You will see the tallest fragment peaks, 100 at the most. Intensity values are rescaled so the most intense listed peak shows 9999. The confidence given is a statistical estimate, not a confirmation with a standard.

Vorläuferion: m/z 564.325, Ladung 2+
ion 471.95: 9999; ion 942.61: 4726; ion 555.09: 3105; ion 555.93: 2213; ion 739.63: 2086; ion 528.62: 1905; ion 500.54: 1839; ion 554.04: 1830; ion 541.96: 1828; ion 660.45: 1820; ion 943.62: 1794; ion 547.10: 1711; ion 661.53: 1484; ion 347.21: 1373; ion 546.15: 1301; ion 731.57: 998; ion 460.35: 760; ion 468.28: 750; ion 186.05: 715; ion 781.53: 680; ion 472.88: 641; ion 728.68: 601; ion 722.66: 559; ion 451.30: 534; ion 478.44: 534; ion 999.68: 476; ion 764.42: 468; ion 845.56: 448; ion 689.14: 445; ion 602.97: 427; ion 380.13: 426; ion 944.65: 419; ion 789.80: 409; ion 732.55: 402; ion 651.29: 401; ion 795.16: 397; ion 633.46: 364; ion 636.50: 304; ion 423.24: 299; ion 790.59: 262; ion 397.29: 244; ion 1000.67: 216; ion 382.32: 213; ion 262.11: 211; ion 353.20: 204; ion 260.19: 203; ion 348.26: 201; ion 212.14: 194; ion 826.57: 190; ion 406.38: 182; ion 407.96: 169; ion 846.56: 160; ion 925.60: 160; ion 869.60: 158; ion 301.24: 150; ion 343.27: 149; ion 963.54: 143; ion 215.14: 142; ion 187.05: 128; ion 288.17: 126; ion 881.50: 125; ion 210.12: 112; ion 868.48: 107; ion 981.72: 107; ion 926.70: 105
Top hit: [Carbamidomethyl]-AGPNASIISLK
P(correct): 0.80
Observed mass: 1126.635 Da
Marked peaks:
| m/z | ion |
|---|---|
| 260.19 | y2 |
| 347.21 | y3 |
| 460.35 | y4 |
| 660.45 | y6 |
| 731.57 | y7 |
| 845.56 | y8 |
| 942.61 | y9 |
| 471.95 | y9^2 |
| 999.68 | y10 |
| 500.54 | y10^2 |
| 186.05 | b2 |
| 397.29 | b4 |
| 468.28 | b5 |
| 781.53 | b8 |
| 380.13 | b4-17 |
| 451.30 | b5-17 |
| 651.29 | b7-17 |
| 764.42 | b8-17 |
| 732.55 | y7 iso1 |
| 846.56 | y8 iso1 |
| 943.62 | y9 iso1 |
| 1000.67 | y10 iso1 |

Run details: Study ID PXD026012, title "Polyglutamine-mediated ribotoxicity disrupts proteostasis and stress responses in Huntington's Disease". The study's record names Homo sapiens and Mus musculus. The sample: method: CID, ion trap MS/MS peak list (MaxQuant). The sample was digested using trypsin. Fragment masses are of low resolution, good to about 0.5 m/z.